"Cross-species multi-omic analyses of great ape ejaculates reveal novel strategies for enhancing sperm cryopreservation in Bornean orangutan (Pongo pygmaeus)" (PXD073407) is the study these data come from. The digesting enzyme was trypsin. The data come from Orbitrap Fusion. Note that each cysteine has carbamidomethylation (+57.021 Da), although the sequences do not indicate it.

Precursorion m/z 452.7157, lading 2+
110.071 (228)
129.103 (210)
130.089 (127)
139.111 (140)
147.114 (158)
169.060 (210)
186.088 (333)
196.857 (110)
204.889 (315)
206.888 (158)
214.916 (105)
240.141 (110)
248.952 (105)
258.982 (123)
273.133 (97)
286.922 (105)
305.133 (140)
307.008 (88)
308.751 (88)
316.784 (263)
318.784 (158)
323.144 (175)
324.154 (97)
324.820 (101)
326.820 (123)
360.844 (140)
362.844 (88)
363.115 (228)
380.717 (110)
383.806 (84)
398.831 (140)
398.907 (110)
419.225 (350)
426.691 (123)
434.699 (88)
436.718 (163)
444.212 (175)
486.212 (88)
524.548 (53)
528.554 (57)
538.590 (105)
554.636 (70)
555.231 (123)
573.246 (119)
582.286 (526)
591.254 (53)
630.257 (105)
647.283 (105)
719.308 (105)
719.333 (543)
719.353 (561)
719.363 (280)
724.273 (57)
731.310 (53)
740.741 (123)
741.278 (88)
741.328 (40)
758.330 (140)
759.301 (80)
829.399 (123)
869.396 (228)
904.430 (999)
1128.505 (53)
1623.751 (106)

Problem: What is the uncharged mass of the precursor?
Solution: 903.417 Da. Working: subtract the proton mass 1.00728 from the m/z, then multiply by 2.

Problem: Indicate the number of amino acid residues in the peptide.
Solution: 8 residues in total.

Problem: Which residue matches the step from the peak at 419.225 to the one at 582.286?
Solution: Observed difference: 163.061. Matching residue: tyrosine (Y). Residue mass: 163.063.

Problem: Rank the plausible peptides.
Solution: GQHYSGQK
Probability correct: 0.99

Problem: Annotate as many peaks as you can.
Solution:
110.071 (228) Imm-H
129.103 (210) y(1)-18
130.089 (127) unknown
139.111 (140) unknown
147.114 (158) y(1)
169.060 (210) b(2)-17
186.088 (333) b(2)
196.857 (110) unknown
204.889 (315) unknown
206.888 (158) unknown
214.916 (105) unknown
240.141 (110) unknown
248.952 (105) unknown
258.982 (123) unknown
273.133 (97) unknown
286.922 (105) unknown
305.133 (140) b(3)-18
307.008 (88) unknown
308.751 (88) unknown
316.784 (263) unknown
318.784 (158) unknown
323.144 (175) b(3)
324.154 (97) unknown
324.820 (101) unknown
326.820 (123) unknown
360.844 (140) unknown
362.844 (88) unknown
363.115 (228) unknown
380.717 (110) unknown
383.806 (84) unknown
398.831 (140) unknown
398.907 (110) unknown
419.225 (350) y(4)
426.691 (123) unknown
434.699 (88) unknown
436.718 (163) unknown
444.212 (175) precursor-17^2
486.212 (88) b(4)
524.548 (53) unknown
528.554 (57) unknown
538.590 (105) unknown
554.636 (70) unknown
555.231 (123) b(5)-18
573.246 (119) b(5)
582.286 (526) y(5)
591.254 (53) unknown
630.257 (105) b(6)
647.283 (105) unknown
719.308 (105) unknown
719.333 (543) unknown
719.353 (561) y(6)
719.363 (280) unknown
724.273 (57) unknown
731.310 (53) unknown
740.741 (123) unknown
741.278 (88) unknown
741.328 (40) unknown
758.330 (140) b(7)
759.301 (80) unknown
829.399 (123) y(7)-18
869.396 (228) unknown
904.430 (999) precursor
1128.505 (53) unknown
1623.751 (106) unknown

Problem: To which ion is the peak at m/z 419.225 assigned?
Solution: m/z 419.225 is y(4): the last 4 residues (SGQK), charge 1+.

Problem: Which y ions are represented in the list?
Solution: y1, y4, y5 and y6.